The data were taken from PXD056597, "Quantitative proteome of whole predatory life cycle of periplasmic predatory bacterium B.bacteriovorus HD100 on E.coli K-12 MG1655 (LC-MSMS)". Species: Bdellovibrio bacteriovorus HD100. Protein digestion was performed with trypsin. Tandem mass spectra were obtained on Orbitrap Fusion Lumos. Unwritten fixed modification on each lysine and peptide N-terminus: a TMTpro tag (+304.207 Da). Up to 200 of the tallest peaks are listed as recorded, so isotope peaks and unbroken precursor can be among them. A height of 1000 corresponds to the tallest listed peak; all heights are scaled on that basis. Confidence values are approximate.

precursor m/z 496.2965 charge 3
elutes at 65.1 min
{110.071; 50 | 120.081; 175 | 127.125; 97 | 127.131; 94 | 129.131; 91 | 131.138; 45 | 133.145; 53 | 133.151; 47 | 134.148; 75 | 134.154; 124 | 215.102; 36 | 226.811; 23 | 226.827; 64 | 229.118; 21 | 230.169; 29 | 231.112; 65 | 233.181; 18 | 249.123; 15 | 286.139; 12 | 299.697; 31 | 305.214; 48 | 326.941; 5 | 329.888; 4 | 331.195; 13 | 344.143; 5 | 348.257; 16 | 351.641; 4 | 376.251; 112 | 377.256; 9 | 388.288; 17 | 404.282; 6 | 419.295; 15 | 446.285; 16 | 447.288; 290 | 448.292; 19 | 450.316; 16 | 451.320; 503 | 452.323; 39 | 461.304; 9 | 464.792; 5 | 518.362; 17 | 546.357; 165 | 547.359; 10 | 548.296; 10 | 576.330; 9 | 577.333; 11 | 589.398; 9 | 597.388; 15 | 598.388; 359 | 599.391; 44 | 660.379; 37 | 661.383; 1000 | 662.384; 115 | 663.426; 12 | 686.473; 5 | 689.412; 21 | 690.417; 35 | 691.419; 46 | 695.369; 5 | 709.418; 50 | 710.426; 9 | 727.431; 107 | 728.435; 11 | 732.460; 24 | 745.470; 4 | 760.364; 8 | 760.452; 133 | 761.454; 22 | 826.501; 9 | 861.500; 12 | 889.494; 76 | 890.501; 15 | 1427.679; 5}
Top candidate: AAVDVEFK (confidence 0.99)
Modifications: only the fixed ones; Theoretical neutral mass: 1485.8688 Da; Explained intensity: 88%; Cleavages seen: 7 of 7; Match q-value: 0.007; Precursor neutral mass: 1485.868 Da; Order not fixed by the main ion series: none
Fragment ions:
120.081  F immonium
127.125  reporter ion
127.131  reporter ion
129.131  reporter ion
131.138  reporter ion
133.145  reporter ion
133.151  reporter ion
134.148  reporter ion
134.154  reporter ion
215.102  internal-VD
229.118  internal-VE
286.139  internal-AVD
299.697  y2^2
305.214  intact tag
344.143  internal-DVE
348.257  a1
376.251  b1
377.256  b1 isotope
419.295  a2
447.288  b2
448.292  b2 isotope
451.320  y1
452.323  y1 isotope
518.362  a3
546.357  b3
547.359  b3 isotope
598.388  y2
599.391  y2 isotope
661.383  b4
662.384  b4 isotope
709.418  y3-H2O
710.426  y3-H2O isotope
727.431  y3
728.435  y3 isotope
732.460  a5
760.452  b5
761.454  b5 isotope
826.501  y4
861.500  a6
889.494  b6
890.501  b6 isotope